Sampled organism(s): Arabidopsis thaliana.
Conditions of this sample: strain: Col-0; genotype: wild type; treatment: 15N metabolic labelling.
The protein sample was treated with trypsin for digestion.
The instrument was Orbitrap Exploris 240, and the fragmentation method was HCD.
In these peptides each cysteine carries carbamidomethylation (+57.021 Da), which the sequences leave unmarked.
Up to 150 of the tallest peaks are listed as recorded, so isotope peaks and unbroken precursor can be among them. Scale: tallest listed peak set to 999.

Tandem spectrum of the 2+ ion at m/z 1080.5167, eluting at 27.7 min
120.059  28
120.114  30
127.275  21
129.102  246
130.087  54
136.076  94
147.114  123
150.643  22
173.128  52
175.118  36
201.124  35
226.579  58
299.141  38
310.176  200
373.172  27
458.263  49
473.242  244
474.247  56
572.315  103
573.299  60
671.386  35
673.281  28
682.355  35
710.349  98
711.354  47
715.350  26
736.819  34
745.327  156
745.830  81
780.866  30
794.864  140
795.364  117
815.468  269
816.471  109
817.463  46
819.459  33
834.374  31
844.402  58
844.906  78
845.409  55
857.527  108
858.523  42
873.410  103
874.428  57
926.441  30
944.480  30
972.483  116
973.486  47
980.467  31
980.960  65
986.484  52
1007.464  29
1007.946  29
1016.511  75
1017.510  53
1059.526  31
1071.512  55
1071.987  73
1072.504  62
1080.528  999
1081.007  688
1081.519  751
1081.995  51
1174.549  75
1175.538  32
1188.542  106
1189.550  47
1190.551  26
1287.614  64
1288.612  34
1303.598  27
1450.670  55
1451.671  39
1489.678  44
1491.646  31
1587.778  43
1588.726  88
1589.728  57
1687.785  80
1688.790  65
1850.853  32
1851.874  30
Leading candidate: SIKEDHYVSDEGEVVYYK
Confidence in the match: 0.99
PTMs: none
Calculated monoisotopic mass: 2159.0059 Da
Error: +6.0 ppm
Share of listed intensity explained: 49%
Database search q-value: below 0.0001
Precursor neutral mass: 2159.019 Da
Peak assignments: y1-18 at 129.102, y3 at 473.242, y2 at 310.176, b13^2 at 745.327, b14^2 at 794.864, y1 at 147.114, b14^2 M+1 at 795.364, b8 at 972.483, y10 at 1188.542, b7 at 873.410, y4 at 572.315, b6 at 710.349, immonium Y at 136.076, b14 at 1588.726, b13^2 M+1 at 745.830, b15 at 1687.785, b15^2 M+1 at 844.906, b10 at 1174.549, precursor-17^2 at 1071.987, y16^2 M+1 at 980.960, b15 M+1 at 1688.790, y11 at 1287.614, b5 at 573.299, b15^2 at 844.402, b14 M+1 at 1589.728, y3 M+1 at 474.247, b15^2 M+2 at 845.409, precursor-18^2 at 1071.512, y12 at 1450.670, y1-17 at 130.087, y8 at 986.484, a2 at 173.128, b4 at 458.263, b8 M+1 at 973.486, y10 M+1 at 1189.550, b6 M+1 at 711.354, b13 at 1489.678, y12 M+1 at 1451.671, b2 at 201.124, y5 at 671.386, a6 at 682.355, b13-17^2 at 736.819, y11 M+1 at 1288.612, b16 at 1850.853, y16^2 at 980.467, b9 at 1059.526, b17^2 at 1007.464, KED internal at 373.172, b11 at 1303.598, y10 M+2 at 1190.551